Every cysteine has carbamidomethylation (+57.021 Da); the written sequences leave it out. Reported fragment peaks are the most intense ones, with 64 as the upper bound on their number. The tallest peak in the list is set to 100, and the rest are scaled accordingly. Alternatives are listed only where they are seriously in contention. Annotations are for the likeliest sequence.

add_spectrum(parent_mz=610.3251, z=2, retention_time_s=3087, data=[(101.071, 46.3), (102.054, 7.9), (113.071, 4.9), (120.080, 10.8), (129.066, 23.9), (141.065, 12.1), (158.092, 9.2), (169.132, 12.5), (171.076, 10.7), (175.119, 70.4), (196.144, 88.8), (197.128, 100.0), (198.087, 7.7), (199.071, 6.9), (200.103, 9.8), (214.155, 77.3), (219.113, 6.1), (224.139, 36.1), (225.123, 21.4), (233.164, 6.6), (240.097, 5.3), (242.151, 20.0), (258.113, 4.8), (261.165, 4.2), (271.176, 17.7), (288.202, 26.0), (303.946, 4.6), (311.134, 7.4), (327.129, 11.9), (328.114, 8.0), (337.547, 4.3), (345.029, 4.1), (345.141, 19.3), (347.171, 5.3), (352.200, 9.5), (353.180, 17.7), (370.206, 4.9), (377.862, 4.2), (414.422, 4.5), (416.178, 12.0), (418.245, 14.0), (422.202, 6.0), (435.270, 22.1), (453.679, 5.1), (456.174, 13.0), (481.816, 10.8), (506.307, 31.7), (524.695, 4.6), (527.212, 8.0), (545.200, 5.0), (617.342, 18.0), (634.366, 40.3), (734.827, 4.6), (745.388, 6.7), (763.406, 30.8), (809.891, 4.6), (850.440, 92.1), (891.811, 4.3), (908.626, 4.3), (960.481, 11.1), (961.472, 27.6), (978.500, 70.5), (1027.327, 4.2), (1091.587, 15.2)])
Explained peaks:
* 175.12 = y1 +R
* 288.20 = y2 +L
* 435.27 = y3 +F
* 506.31 = y4 +A
* 634.37 = y5 +Q
* 763.41 = y6 +E
* 850.44 = y7 +S
* 978.50 = y8 +Q
* 1091.59 = y9 +L
* 242.15 = b2 +QL
* 370.21 = b3 +Q
* 158.09 = y1-NH3
* 271.18 = y2-NH3
* 418.25 = y3-NH3
* 617.34 = y5-NH3
* 960.48 = y8-H2O
* 961.47 = y8-NH3
* 224.14 = b2-H2O
* 225.12 = b2-NH3
* 352.20 = b3-H2O
* 353.18 = b3-NH3
* 101.07 = a1
* 214.16 = a2
* 200.10 = int(QA)
* 219.11 = int(AF)
* 327.13 = int(QSE-H2O)
* 345.14 = int(QSE)
* 347.17 = int(QAF)
* 416.18 = int(SEQA)
* 102.05 = imm. E
* 120.08 = imm. F
Rank 1: QLQSEQAFLR
Est. probability: 0.99
PTMs: none | Elemental formula: C53H86N16O17 | Calculated mass: 1218.6357 Da | Mass error: -0.0 ppm | Explained intensity: 67% | Bond coverage: 9 of 9 | Protein: Thyroglobulin (TG, P01266) | Location: 731-740 | Measured neutral mass: 1218.636 Da | Residues whose order the peaks leave open: none

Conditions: The sample analysed here came from Homo sapiens. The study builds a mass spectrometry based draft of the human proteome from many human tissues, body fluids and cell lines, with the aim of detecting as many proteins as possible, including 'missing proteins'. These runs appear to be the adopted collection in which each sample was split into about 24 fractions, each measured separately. The fragmentation method was HCD.